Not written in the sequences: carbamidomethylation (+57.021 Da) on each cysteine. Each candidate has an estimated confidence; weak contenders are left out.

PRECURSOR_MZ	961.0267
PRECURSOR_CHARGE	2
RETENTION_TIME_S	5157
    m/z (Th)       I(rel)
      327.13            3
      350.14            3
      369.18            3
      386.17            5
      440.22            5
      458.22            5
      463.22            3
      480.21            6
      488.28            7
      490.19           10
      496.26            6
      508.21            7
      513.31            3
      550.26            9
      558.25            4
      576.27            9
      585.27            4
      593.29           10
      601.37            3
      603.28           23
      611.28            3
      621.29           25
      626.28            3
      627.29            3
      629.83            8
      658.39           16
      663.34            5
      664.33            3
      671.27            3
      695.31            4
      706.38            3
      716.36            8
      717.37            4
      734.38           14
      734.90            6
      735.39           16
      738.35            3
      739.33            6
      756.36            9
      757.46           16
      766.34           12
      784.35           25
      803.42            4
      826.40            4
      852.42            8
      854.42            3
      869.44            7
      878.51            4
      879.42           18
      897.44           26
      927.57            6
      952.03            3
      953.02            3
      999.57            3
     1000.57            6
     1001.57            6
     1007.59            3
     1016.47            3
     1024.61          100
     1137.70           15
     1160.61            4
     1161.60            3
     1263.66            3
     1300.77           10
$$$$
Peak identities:
ion	m/z
y4	488.28
y5 +L	601.37
y6 +G	658.39
y7 +V	757.46
y9 +GI	927.57
y10 +P	1024.61
y11 +L	1137.70
y12 +Y	1300.77
b3 +AYD	350.14
b5 +GT	508.21
b6 +L	621.29
b7 +Y	784.35
b8 +L	897.44
b12	1263.66
y10-NH3	1007.59
b5-H2O	490.19
b6-H2O	603.28
b7-H2O	766.34
b8-H2O	879.42
a5	480.21
a6	593.29
a7	756.36
a8	869.44
prec-H2O²⁺	952.03
Peptide: AYDGTLYLPGIVGLNNIK
Match confidence: almost certain
Modified residues: none
Chemical formula: C89H141N21O26
Calculated monoisotopic mass: 1920.0357 Da
Share of listed intensity explained: 64%
Cleavages seen: 10 of 17
Measured neutral mass: 1920.039 Da

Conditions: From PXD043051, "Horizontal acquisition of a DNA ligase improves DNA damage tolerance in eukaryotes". Source organism: Adineta vaga. Recorded for this sample: material: whole animal soluble protein extract. Digest: trypsin. Instrument used: timsTOF Pro.